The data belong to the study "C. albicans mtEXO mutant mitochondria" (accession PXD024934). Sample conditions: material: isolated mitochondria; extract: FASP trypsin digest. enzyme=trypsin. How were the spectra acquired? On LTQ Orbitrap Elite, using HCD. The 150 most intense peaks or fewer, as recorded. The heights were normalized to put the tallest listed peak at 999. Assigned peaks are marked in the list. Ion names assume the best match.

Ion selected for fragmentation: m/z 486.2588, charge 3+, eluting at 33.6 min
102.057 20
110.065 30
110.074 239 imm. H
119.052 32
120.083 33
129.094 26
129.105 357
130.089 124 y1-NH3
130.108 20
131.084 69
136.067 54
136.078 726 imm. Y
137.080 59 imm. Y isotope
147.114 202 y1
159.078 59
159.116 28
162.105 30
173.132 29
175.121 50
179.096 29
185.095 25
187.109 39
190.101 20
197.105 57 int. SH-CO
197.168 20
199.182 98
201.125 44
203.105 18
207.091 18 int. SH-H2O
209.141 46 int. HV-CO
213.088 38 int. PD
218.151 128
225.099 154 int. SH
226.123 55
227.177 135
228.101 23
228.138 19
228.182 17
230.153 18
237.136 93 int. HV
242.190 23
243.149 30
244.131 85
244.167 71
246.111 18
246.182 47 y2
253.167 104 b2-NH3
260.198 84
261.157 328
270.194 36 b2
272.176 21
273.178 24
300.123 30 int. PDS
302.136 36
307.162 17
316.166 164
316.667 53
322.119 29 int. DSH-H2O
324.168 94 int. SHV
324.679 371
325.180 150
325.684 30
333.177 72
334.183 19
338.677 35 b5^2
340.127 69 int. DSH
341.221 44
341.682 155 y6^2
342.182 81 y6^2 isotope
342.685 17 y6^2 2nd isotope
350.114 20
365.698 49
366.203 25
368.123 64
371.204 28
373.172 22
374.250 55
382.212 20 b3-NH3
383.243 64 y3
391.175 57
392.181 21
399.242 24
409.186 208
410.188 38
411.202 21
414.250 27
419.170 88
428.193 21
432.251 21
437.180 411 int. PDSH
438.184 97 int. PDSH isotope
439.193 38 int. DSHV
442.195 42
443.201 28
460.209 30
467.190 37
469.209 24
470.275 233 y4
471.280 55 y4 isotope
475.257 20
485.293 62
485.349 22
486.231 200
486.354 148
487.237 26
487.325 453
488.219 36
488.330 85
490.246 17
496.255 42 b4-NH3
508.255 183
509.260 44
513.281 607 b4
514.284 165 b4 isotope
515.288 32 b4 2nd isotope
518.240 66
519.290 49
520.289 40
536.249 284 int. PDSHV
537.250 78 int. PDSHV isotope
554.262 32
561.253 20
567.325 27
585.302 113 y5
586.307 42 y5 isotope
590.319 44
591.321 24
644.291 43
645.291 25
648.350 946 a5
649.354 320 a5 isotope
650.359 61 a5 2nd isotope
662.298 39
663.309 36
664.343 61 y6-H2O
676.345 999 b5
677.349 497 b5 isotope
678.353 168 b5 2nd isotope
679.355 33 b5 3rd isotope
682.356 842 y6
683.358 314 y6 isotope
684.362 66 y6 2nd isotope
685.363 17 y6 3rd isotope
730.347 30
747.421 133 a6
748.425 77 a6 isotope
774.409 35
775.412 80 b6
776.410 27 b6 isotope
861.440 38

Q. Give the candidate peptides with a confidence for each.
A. LRENYVPDSHVK, very high

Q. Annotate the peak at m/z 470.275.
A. Ion: y4. m/z: 470.275. Corresponds to the last 4 residues (SHVK), charge 1+.

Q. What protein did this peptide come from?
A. MICOS complex subunit MIC12 (CAALFM_CR07370WA, Q59RQ1), residues 55 to 66.